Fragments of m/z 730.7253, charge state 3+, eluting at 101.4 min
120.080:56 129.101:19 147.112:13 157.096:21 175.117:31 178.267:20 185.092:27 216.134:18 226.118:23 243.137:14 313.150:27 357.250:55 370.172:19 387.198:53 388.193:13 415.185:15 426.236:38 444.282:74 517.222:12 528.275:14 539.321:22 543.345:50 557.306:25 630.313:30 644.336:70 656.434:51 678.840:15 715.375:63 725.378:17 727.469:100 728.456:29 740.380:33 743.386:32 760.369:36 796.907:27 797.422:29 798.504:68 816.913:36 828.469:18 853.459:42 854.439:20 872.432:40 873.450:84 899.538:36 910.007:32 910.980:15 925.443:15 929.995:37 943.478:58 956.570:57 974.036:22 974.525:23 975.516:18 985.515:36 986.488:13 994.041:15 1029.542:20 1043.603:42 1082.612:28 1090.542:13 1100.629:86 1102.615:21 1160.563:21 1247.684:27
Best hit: SKN(+0.98)GELLEAFGSGTAAIVSPIK, 95%
Formula: C97H160N24O33; Precursor mass error: -1.8 ppm; Explained intensity: 53%; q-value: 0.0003; Observed mass: 2189.154 Da
Annotation: y7 = 727.47 | y12 = 1100.63 | y4 = 444.28 | y8 = 798.50 | y15-H2O^2+ = 715.38 | b9 = 943.48 | y10 = 956.57 | immonium F = 120.08 | y3 = 357.25 | y6 = 656.43 | y5 = 543.35 | y11 = 1043.60 | b8 = 872.43 | b7 = 743.39 | b6 = 630.31 | y12-H2O = 1082.61 | y13 = 1247.68 | b3-H2O = 313.15 | SP internal = 185.09 | SP-CO internal = 157.10 | b8-H2O = 854.44 | y1-H2O = 129.10 | b4-H2O = 370.17 | b2 = 216.13 | y17-H2O^2+ = 828.47 | b7-H2O = 725.38 | b10 = 1090.54 | y1 = 147.11 | b5 = 517.22

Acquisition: Recorded for this sample: organism: Saccharomyces cerevisiae. Proteins were proteolysed with trypsin. The fragments were produced by HCD.